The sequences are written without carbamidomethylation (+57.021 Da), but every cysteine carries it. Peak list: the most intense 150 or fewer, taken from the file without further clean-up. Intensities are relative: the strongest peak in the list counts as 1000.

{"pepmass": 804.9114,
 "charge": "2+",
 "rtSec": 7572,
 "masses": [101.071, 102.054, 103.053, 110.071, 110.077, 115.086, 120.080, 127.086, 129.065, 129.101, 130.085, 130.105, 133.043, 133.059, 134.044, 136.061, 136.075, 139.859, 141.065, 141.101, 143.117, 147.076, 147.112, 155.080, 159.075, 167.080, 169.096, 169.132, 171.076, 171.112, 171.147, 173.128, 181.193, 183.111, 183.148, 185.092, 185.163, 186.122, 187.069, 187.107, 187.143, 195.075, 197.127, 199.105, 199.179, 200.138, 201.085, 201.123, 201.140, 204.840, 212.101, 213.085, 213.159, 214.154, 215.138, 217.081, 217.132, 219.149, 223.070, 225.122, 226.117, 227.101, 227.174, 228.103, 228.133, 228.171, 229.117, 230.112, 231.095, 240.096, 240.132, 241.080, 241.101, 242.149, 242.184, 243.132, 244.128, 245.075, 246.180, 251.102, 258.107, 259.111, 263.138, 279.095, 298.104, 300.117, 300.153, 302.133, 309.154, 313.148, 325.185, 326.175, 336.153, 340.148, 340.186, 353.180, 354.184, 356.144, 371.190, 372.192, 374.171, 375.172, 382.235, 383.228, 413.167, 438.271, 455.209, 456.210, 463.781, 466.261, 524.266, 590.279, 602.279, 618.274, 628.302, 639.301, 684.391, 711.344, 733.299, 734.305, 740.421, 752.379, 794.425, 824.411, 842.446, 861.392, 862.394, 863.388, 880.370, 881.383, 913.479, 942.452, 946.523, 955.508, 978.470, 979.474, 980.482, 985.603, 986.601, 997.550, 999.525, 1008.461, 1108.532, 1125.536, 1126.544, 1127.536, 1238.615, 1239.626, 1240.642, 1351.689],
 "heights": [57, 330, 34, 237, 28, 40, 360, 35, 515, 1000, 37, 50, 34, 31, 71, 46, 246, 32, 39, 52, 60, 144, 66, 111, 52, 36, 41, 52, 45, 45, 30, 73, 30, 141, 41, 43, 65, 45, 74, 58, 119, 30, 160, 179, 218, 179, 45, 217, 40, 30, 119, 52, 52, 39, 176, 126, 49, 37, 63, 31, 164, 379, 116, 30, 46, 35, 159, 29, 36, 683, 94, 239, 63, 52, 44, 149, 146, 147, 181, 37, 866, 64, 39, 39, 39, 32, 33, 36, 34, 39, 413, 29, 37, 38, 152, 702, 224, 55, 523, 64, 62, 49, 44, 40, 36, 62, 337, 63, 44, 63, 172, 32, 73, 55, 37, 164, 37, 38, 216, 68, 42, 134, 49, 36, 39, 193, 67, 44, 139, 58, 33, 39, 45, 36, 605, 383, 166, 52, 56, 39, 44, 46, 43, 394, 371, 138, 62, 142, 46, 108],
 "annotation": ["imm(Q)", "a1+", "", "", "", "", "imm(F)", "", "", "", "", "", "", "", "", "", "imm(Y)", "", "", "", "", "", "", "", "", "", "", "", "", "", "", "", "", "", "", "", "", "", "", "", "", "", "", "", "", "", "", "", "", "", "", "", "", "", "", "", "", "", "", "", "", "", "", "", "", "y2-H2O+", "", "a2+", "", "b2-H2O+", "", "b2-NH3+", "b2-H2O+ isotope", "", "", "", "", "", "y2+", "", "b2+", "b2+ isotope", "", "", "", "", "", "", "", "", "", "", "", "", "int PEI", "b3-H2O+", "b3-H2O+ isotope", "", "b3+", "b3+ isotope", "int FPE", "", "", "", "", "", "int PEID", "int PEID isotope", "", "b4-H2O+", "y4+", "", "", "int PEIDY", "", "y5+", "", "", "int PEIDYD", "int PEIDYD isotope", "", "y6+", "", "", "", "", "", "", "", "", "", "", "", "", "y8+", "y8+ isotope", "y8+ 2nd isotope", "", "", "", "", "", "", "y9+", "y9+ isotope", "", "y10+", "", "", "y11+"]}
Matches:
1) EQLIFPEIDYDKV, probability 99%
Chemical formula: C75H113N15O24
Calculated mass: 1607.8083 Da
Intensity explained: 45%
Backbone bonds with an ion: 8 of 12
Species: Bacillus subtilis

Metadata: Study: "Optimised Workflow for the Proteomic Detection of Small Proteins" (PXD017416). The biological material was derived from Bacillus subtilis subsp. subtilis str. 168. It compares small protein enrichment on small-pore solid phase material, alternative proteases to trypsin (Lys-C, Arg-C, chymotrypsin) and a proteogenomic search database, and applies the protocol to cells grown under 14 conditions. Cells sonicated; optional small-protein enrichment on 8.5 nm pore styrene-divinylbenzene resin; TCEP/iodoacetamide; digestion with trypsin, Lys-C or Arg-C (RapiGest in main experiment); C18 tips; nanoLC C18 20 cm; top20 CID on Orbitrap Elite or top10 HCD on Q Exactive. Experimental condition: strain: 168 trp+; material: cells (intracellular proteins); extract: Lys-C digest; method: Q Exactive, HCD. Digestion of the proteins employed trypsin. Fragmentation method: HCD.